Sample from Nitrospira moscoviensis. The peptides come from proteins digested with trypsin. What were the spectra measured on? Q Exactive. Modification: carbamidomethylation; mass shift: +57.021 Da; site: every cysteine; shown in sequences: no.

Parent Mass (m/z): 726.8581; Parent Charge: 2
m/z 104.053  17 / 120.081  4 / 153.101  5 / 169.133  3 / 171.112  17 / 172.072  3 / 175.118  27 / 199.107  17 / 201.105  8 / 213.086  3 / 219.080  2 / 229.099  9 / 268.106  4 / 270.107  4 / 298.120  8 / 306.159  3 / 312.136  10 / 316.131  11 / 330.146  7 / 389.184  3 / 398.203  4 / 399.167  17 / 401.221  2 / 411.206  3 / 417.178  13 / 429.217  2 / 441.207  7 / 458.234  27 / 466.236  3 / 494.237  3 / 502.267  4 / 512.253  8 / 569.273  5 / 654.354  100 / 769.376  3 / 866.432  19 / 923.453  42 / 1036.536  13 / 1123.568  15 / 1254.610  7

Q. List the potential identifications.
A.
* TPMSLGPDPVPADR (0.99)

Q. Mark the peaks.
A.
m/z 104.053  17 [M immonium] / 120.081  4 [unknown] / 153.101  5 [unknown] / 169.133  3 [unknown] / 171.112  17 [a2] / 172.072  3 [unknown] / 175.118  27 [y1] / 199.107  17 [b2] / 201.105  8 [int PM-CO] / 213.086  3 [int PD] / 219.080  2 [int MS] / 229.099  9 [int PM] / 268.106  4 [unknown] / 270.107  4 [int GPD] / 298.120  8 [int PMS-H2O] / 306.159  3 [unknown] / 312.136  10 [b3-H2O] / 316.131  11 [int PMS] / 330.146  7 [b3] / 389.184  3 [a4] / 398.203  4 [unknown] / 399.167  17 [b4-H2O] / 401.221  2 [unknown] / 411.206  3 [unknown] / 417.178  13 [b4] / 429.217  2 [int PMSL] / 441.207  7 [y4-NH3] / 458.234  27 [y4] / 466.236  3 [unknown] / 494.237  3 [unknown] / 502.267  4 [unknown] / 512.253  8 [b5-H2O] / 569.273  5 [b6-H2O] / 654.354  100 [y6] / 769.376  3 [y7] / 866.432  19 [y8] / 923.453  42 [y9] / 1036.536  13 [y10] / 1123.568  15 [y11] / 1254.610  7 [y12]

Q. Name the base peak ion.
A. Peak at m/z 654.354, assigned y6: the last 6 residues (PVPADR), charge 1+.

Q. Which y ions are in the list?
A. y1, y4, y6, y7, y8, y9, y10, y11 and y12.

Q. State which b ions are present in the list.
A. b2, b3 and b4.